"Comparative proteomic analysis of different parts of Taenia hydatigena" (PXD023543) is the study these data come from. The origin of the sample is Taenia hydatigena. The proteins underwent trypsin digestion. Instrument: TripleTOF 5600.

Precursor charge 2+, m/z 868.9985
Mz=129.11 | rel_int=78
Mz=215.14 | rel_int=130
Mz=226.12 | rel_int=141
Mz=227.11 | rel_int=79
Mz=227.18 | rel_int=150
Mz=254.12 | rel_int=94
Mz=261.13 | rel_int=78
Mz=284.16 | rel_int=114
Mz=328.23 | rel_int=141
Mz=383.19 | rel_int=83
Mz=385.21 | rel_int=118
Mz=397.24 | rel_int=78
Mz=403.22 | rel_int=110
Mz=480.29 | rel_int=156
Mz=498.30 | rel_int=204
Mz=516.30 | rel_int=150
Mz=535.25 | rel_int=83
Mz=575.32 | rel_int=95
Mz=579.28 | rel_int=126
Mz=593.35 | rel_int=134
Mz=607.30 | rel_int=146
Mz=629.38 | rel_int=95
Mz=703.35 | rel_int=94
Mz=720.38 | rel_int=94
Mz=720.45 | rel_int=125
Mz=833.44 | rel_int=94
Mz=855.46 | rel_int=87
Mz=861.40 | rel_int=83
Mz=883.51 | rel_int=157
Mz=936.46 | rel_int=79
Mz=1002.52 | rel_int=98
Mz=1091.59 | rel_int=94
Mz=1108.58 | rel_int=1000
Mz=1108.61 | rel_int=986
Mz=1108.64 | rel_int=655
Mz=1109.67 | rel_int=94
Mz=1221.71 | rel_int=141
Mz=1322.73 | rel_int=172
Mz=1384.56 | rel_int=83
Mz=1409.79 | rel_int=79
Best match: ILTSTIPQYFALITR [0.99]
PTMs: none
Chemical formula: C82H133N19O22
Monoisotopic mass: 1735.9873 Da
Precursor error: -2.8 ppm
Explained intensity: 38%
Bonds covered: 7 of 14
Measured neutral mass: 1735.982 Da
Order not fixed by the main ion series: P7-Q8, F10-R15
Assignments: 720.45 is y6, 883.51 is y7 +Y, 1108.61 is y9 +PQ, 1221.71 is y10 +I, 1322.73 is y11 +T, 1409.79 is y12 +S, 227.18 is b2 +IL, 328.23 is b3 +T, 516.30 is b5 +ST, 629.38 is b6 +I, 1091.59 is y9-NH3, 397.24 is b4-H2O, 498.30 is b5-H2O